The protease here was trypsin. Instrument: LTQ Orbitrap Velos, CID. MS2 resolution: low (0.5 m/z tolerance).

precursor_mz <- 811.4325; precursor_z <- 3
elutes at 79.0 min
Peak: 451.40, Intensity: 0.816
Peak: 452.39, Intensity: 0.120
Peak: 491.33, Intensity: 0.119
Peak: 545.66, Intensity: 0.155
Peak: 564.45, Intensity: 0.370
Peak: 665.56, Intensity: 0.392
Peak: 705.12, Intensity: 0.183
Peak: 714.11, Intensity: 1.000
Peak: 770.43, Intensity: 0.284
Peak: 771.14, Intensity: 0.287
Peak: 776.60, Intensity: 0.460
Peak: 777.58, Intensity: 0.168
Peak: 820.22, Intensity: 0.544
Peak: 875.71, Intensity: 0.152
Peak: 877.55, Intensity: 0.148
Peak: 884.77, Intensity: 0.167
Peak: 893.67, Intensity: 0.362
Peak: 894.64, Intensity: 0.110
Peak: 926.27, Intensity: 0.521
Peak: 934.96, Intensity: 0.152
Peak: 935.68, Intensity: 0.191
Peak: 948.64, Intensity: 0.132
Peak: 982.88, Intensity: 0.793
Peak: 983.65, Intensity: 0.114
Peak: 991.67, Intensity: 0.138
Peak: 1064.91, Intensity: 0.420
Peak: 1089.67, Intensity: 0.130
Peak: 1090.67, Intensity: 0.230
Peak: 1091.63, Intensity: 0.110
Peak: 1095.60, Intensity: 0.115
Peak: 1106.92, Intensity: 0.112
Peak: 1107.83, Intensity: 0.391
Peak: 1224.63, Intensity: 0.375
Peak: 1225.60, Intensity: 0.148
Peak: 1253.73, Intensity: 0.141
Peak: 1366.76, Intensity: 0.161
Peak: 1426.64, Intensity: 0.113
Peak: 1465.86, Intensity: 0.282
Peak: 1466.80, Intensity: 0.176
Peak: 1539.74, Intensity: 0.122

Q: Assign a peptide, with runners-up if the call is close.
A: (+304.21)-GTGLDEAM(+15.99)EW(+15.99)LVETLK(+304.21)
Est. probability: 90%

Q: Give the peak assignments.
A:
mz,ion
714.11,b10++
451.40,y1
982.88,b15-H2O++
820.22,b12++
926.27,b14-H2O++
776.60,y4-H2O
665.56,y3
1224.63,b9
564.45,y2
893.67,y5
770.43,b11++
705.12,b10-H2O++
884.77,b13++
875.71,b13-H2O++ or y5-H2O
934.96,b14++
877.55,b6
1225.60,b9 M+1
991.67,b15++
948.64,b7
1539.74,b11
452.39,y1 M+1
1095.60,b8
1426.64,b10
894.64,y5 M+1

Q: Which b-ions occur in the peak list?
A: b6, b7, b8, b9, b10, b11, b12, b13, b14 and b15.

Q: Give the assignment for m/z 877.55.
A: Ion: b6. m/z: 877.55. Corresponds to the first 6 residues (GTGLDE), charge 1+.

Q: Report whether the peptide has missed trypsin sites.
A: None were missed.

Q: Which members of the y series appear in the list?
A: y1, y2, y3 and y5.